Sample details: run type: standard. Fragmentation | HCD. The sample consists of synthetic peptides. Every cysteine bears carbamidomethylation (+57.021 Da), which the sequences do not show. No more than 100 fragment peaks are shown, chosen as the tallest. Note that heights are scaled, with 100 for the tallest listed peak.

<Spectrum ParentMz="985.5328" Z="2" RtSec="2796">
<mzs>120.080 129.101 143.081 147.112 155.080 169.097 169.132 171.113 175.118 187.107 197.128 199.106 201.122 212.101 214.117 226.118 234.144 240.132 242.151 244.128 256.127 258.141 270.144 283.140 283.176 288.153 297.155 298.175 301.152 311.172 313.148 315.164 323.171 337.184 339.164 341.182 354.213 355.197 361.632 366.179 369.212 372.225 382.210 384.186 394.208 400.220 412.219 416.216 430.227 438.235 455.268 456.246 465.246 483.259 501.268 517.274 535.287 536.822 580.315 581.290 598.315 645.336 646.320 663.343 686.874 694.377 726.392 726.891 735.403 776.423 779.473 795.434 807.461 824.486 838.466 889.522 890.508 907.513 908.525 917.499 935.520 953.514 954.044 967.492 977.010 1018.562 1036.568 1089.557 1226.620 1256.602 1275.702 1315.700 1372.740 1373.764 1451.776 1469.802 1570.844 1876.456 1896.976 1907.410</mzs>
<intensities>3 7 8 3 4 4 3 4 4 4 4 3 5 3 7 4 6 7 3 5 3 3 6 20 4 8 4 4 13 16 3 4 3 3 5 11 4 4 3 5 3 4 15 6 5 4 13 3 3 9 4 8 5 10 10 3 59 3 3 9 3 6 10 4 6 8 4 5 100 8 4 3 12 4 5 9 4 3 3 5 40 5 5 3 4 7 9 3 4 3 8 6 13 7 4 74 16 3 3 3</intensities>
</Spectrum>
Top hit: AAASVTPPGSLELLQPGFSK
Est. probability: 99%
Other candidates: nothing close
Calculated monoisotopic mass: 1969.0520 Da; Error: -0.5 ppm; Matched intensity: 65%; Precursor neutral mass: 1969.051 Da; Order not fixed by the main ion series: G9-L11, G17-F18
Labelled peaks:
mz,ion
735.403,y14²⁺
1469.802,y14
535.287,y5
283.140,b4-H2O
1570.844,y15
382.210,b5-H2O
1372.740,y13
301.152,b4
646.320,y6-NH3
483.259,b6-H2O
501.268,b6
581.290,internal-PPGSLE
438.235,y4
889.522,y8
1275.702,y12
776.423,y7
143.081,b2
288.153,internal-SVT
214.117,b3
1018.562,y9
129.101,y1-H2O
645.336,y6-H2O
686.874,y13²⁺
270.144,internal-SVT-H2O
234.144,y2
201.122,internal-VT
339.164,internal-PPGS
726.891,y14-NH3²⁺
155.080,internal-PG
400.220,b5
169.097,internal-SV-H2O
977.010,prec-NH3²⁺
663.343,y6
726.392,y14-H2O²⁺
372.225,a5
187.107,internal-SV
171.113,internal-TP-CO
1451.776,y14-H2O
298.175,internal-VTP
355.197,internal-PGSL
226.118,internal-QP
517.274,y5-H2O
242.151,internal-LQ
120.080,imm(F)
598.315,b7
147.112,y1
199.106,internal-TP
580.315,b7-H2O